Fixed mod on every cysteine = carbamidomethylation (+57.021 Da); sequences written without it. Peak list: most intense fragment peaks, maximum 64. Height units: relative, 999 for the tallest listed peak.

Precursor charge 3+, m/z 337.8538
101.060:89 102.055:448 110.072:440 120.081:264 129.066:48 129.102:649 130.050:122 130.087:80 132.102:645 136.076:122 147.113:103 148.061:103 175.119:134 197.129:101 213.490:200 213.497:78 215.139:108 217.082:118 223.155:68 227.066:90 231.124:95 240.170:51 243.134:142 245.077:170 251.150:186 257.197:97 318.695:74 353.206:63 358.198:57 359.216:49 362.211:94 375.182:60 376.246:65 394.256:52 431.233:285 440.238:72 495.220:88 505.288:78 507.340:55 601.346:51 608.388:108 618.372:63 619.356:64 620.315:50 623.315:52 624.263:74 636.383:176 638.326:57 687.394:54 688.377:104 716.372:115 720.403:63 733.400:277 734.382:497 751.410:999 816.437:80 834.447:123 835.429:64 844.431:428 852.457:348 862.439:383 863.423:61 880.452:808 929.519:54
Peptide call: KKHLEDEL (confidence 99%)
Calculated mass: 1010.5397 Da; Error: -0.1 ppm; Backbone bonds with an ion: 6 of 7; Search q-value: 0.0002; Neutral mass: 1010.540 Da; Order not shown by the fragments: none
Peak labels:
102.055: E immonium
110.072: H immonium
129.102: b2(2+)
132.102: y1
217.082: internal ED-28
223.155: internal HL-28
227.066: internal ED-18
240.170: b2-17
243.134: y2-18
245.077: internal ED
251.150: internal HL
257.197: b2
318.695: b5(2+)
376.246: b3-18
394.256: b3
495.220: internal HLED
507.340: b4
608.388: a5
618.372: b5-18
619.356: b5-17
636.383: b5
733.400: b6-18
734.382: b6-17
751.410: b6
852.457: a7
862.439: b7-18
863.423: b7-17
880.452: b7

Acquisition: Sample origin: Homo sapiens. Sample conditions: strain: HEK293; material: cell lysate pull-down (bound fraction); extract: nanotrap immunoprecipitation. The proteins had been digested by trypsin. The spectra were recorded on Q Exactive HF. Fragment peaks have been charge-reduced to 1+ wherever their charge could be determined.